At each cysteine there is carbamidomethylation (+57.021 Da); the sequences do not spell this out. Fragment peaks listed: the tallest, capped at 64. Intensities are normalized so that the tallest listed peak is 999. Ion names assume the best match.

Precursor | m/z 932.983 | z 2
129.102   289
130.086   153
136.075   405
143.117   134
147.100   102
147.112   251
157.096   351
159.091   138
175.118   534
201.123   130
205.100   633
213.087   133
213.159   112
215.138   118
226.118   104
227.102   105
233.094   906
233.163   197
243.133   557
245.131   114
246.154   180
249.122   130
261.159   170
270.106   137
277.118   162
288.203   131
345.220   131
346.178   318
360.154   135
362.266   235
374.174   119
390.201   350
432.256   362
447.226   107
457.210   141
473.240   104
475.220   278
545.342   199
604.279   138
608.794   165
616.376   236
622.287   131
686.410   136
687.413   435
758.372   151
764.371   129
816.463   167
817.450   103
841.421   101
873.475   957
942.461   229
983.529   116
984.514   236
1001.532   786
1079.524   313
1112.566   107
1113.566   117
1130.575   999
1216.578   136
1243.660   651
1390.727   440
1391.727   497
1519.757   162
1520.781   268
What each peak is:
* 175.118 = y1
* 246.154 = y2
* 345.220 = y3
* 432.256 = y4
* 545.342 = y5
* 616.376 = y6
* 687.413 = y7
* 873.475 = y9
* 1001.532 = y10
* 1130.575 = y11
* 1243.660 = y12
* 1390.727 = y13
* 1519.757 = y14
* 233.094 = b2
* 346.178 = b3
* 475.220 = b4
* 622.287 = b5
* 983.529 = y10-H2O
* 984.514 = y10-NH3
* 1112.566 = y11-H2O
* 457.210 = b4-H2O
* 604.279 = b5-H2O
* 205.100 = a2
* 447.226 = a4
* 201.123 = internal LS
* 215.138 = internal LE-CO
* 233.163 = internal FL-CO
* 243.133 = internal LE
* 245.131 = internal ML
* 249.122 = internal EF-CO
* 261.159 = internal FL
* 277.118 = internal EF
* 374.174 = internal MLE
* 390.201 = internal LEF
* 1113.566 = y11-H2O iso1
* 1391.727 = y13 iso1
Proposed peptide: TMLEFLEQGEAALSVAR (0.90)
PTMs: none
Elemental formula: C81H133N21O27S
Intensity explained: 71%
Backbone bonds with an ion: 14 of 16
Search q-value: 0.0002
Neutral mass: 1863.951 Da

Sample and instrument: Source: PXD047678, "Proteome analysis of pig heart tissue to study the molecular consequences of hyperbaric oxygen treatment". Sample from Sus scrofa domesticus. The sample: material: heart tissue (left ventricle); treatment: control (normobaric ventilation); extract: Triton X-100 insoluble pellet (myofilaments). Cleaved with trypsin. The spectra come from Q Exactive, and fragmentation was by HCD.